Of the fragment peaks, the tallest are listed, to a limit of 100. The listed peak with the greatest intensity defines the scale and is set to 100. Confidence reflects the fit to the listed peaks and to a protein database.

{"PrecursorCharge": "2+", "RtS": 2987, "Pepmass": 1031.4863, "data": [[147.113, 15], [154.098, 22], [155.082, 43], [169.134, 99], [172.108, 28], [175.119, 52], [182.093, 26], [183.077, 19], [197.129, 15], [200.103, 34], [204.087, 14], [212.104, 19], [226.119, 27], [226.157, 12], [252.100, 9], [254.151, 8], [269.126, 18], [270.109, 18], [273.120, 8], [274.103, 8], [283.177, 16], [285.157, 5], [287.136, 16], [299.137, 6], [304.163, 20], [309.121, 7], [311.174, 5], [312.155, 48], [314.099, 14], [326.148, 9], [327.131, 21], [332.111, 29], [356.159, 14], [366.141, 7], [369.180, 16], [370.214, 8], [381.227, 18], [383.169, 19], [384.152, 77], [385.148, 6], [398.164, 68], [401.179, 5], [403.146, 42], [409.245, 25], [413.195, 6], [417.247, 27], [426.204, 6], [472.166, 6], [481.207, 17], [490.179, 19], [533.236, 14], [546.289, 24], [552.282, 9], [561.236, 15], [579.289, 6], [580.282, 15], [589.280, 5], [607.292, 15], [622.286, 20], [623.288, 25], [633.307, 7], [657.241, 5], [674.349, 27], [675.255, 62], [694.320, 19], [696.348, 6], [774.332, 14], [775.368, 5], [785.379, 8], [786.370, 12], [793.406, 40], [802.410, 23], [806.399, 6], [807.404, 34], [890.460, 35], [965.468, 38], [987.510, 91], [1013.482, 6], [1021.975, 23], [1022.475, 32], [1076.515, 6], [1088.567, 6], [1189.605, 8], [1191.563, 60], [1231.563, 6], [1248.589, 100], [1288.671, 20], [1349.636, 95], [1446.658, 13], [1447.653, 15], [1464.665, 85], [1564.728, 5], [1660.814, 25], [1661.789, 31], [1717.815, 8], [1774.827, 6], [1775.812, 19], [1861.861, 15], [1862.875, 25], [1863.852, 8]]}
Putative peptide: [Acetyl]-SSDASQGVVTTPPPPSMPHK
Confidence: 0.90
Monoisotopic mass: 2060.9837 Da
Precursor mass error: -12.4 ppm
Intensity explained: 27%
Source protein: Class II aldolase/adducin N-terminal domain-containing protein (ADD3, A0ABI7W459)
Protein's organism: Felis catus
Stretches of unproven order: S1-D3, Q6-G7, P15-M17, P18-H19
Ion assignments: b14-NH3 at 1349.636, y9 at 987.510, b7 at 675.255, b4 at 403.146, y7 at 793.406, y8 at 890.460, parent-H2O^2 at 1022.475, b3 at 332.111, y12 at 1288.671, b5 at 490.179, y3 at 381.227, y1 at 147.113, int(PPPPSM) at 607.292, b15-NH3 iso1 at 1447.653, b3-H2O at 314.099, b8 at 774.332, b15-NH3 at 1446.658, int(SDA) at 274.103, y11 at 1189.605, int(SQG) at 273.120, y6 at 696.348, y10 at 1088.567, b5-H2O at 472.166, int(QGV) at 285.157, b7-H2O at 657.241
Looks chimeric with: QASGGPVDTGPEYQQELER [z=2] - y1 at 175.119, b2 at 200.103, b3 at 287.136, y2 at 304.163, b5 at 401.179, y3 at 417.247, y4 at 546.289, y5 at 674.349, y6 at 802.410, y7 at 965.468, y9 at 1191.563, y10 at 1248.589, y12 at 1464.665, y15 at 1717.815, y16 at 1774.827, y17 at 1861.861

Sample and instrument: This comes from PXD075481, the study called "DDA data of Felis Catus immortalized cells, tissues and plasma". Biological source: Felis catus. The sample: material: brain tissue; health: healthy. Peptides were generated by digestion with trypsin. Instrument = Q Exactive HF; fragmentation = HCD.